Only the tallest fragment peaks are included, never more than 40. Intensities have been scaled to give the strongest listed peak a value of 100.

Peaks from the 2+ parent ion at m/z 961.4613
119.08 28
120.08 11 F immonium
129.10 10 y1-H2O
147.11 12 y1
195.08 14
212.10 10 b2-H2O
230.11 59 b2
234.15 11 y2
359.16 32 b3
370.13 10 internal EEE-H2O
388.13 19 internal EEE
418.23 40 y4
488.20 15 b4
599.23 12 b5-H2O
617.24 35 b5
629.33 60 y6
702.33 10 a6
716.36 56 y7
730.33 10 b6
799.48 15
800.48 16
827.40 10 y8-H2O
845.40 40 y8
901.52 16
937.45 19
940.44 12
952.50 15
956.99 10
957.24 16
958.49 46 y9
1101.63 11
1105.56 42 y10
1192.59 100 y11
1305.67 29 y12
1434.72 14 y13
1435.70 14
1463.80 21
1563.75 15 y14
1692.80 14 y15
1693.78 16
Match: TQEEEISFLESPNPSSK (firm, 99%)
PTMs: none
Monoisotopic mass: 1920.8953 Da
Share of listed intensity explained: 77%
Cleavages seen: 13 of 16
Taxon: Mus musculus
Measured neutral mass: 1920.908 Da

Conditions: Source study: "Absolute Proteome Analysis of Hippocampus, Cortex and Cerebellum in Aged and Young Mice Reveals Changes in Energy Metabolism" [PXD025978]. Taxon: Mus musculus. Protease used: trypsin. The peptide ions were fragmented by HCD; the mass spectrometer was Q Exactive HF.